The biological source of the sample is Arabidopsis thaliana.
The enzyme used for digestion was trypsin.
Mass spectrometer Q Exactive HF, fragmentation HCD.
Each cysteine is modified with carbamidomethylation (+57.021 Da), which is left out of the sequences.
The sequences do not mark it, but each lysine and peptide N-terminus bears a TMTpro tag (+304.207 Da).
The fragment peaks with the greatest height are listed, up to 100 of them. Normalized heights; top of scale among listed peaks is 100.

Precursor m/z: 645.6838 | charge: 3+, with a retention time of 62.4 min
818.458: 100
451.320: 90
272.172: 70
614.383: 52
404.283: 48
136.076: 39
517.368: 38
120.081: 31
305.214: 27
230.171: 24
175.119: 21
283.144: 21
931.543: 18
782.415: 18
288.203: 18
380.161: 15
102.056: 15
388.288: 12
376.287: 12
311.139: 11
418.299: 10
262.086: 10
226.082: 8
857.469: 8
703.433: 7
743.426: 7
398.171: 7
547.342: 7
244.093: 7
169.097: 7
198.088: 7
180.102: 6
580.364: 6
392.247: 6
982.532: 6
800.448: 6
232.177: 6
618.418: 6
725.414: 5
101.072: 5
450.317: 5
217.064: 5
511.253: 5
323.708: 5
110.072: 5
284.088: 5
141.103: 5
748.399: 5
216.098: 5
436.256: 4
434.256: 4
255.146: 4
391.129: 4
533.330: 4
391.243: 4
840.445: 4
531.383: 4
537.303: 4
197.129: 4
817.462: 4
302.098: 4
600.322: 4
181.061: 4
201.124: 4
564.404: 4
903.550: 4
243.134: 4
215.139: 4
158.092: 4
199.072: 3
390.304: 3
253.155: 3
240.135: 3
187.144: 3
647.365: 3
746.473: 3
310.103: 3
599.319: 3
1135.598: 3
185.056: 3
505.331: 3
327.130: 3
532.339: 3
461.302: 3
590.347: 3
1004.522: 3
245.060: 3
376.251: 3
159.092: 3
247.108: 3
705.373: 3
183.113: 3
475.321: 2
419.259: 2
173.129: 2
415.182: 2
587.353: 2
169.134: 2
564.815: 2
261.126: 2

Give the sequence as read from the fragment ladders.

The precursor has m/z 645.6838 and charge 3+, which gives a neutral mass of 1934.030 Da.

y ions: C-terminus first, starting mass water plus a proton (19.018):
y1 451.320: +432.302 = K(+304.21)
y2 614.383: +163.063 = Y
y3 743.426: +129.043 = E
y4 857.469: +114.043 = N
Going from the last y ion to the whole peptide (MH+): 1077.57 = residues not identified by this step

The b ladder begins at 1.007 (a proton) and is read from the N-terminus:
b1 404.283: +403.276 = V with the terminal +304.21
b2 517.368: +113.085 = L/I
b 703.433: +186.065 = a gap that fits W, or A + D, or E + G (order open)
b 818.458: +115.025 = D
b 931.543: +113.085 = L/I

From b 931.543, y 857.469 and the neutral mass: 147.03 = M(+15.99)

Putting the steps together: VL[gap 186.065]DLM(+15.99)NEYK. This is not a full sequence. Any L could be I.

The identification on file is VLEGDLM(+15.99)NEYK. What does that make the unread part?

- EG: calculated 186.064, observed 186.065
Total: 1934.032 Da calculated, 1934.030 Da from the precursor.

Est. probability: 0.99
Fragment ions:
y(1) 451.320
y(2) 614.383
y(3) 743.426
y(4) 857.469
b(1) 404.283
b(2) 517.368
b(4) 703.433
b(5) 818.458
b(6) 931.543
y(3)-H2O 725.414
y(4)-NH3 840.445
b(5)-H2O 800.448
a(1) 376.287
a(3) 618.418
a(6) 903.550
internal LE-CO 215.139
internal NE-CO 216.098
internal NE-H2O 226.082
internal LE 243.134
internal NE 244.093
internal LM(+15.99) 261.126
internal M(+15.99)N 262.086
internal EGD-H2O 284.088
internal EGD 302.098
internal M(+15.99)NE 391.129
internal LEGD 415.182
E immonium 102.056
Y immonium 136.076
whole tag 305.214